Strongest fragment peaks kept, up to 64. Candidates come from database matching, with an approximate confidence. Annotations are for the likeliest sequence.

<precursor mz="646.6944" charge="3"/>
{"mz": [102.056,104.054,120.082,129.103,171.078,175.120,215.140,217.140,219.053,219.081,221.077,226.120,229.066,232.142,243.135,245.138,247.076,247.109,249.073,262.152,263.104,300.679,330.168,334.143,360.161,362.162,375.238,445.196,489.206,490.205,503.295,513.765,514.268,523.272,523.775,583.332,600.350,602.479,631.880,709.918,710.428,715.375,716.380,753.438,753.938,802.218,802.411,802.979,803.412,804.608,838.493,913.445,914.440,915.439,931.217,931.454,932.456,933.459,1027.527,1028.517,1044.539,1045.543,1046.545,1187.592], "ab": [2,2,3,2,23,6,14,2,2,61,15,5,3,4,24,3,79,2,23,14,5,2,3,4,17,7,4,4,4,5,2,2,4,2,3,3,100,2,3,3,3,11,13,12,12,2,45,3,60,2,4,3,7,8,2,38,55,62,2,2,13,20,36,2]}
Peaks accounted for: {"y1 +R": 175.12, "y2 +G": 232.14, "y12++": 631.88, "y14++ +GV": 709.92, "y15++ +S": 753.44, "y16++ +V": 802.98, "y17++ +A": 838.49, "b2 +FD": 263.10, "b3 +A": 334.14, "b14-H2O++": 710.43, "immonium F": 120.08, "y15++ isotope": 753.94}
Best hit: FDAVSGVVAIPPRKPGDGR (prob. 0.90)
Elemental formula: C86H140N26O25 | Bonds covered: 7 of 18 | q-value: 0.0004 | Precursor neutral mass: 1937.061 Da | Residues the ladder does not order: F1-D2, G6-V7, V8-D17
Likely also present: DMLESDPQISR (2+, m/z 645.81): b2 247.08, y2 262.15, b3 360.16, y3 375.24, b4 489.21, y4 503.30, y5 600.35, y7 802.41, y8 931.45, y9 1044.54

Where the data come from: Experimental condition: material: cells; genotype: wild type; treatment: electron donor: methanol; dose: 20 mM; medium: sulfate basal medium with cobalt and vitamin B12; time: mid-exponential phase. Digest: trypsin. Mass spectrometer Orbitrap Exploris 480, fragmentation HCD.